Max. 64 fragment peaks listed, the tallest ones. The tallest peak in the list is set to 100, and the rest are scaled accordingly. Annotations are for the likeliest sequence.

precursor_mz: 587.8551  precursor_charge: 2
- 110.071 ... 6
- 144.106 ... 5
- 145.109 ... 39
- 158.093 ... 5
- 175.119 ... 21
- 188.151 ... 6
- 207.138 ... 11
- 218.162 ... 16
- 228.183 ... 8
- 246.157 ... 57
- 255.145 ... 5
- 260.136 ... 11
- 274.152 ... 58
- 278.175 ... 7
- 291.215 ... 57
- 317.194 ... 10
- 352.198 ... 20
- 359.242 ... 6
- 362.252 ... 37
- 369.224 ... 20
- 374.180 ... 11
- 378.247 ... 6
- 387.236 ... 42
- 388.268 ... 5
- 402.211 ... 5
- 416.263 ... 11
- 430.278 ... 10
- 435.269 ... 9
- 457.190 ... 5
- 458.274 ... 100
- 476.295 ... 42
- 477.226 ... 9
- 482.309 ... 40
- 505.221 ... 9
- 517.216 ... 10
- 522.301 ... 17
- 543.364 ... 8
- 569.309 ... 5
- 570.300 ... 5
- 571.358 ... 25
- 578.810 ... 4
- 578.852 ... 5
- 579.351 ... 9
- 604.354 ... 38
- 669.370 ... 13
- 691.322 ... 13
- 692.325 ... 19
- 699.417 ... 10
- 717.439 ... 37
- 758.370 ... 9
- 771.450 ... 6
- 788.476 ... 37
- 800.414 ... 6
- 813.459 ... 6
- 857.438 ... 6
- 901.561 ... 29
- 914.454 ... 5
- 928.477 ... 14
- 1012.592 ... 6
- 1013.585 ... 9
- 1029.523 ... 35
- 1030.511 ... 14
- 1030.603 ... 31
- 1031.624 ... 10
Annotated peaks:
291.215 y1 +K(itraq4)
362.252 y2 +A
476.295 y3 +N
604.354 y4 +Q
717.439 y5 +I
788.476 y6 +A
901.561 y7 +L
274.152 b1 +(itraq4)-E
387.236 b2 +L
458.274 b3 +A
571.358 b4 +I
699.417 b5 +Q
813.459 b6 +N
771.450 y6-NH3
369.224 b2-H2O
246.157 a1
359.242 a2
430.278 a3
543.364 a4
578.852 precursor-H2O^2
145.109 intact tag
Suggested sequence: (itraq4)-ELAIQNAK(itraq4) (confident)
Mods: an iTRAQ 4-plex tag on the N-terminus and an iTRAQ 4-plex tag on K8 | Formula: C46[13C]6H91N13[15N]2O15 | Calculated monoisotopic mass: 1173.6961 Da | Precursor error: -0.4 ppm | Explained intensity: 58% | Species: Mus musculus | Observed mass: 1173.696 Da

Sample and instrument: Sampled organism(s): Mus musculus. Sample conditions: material: sperm; itraq mix: Cmtm4 knockout and wild type. Proteolysis was carried out with trypsin. Instrument | Q Exactive.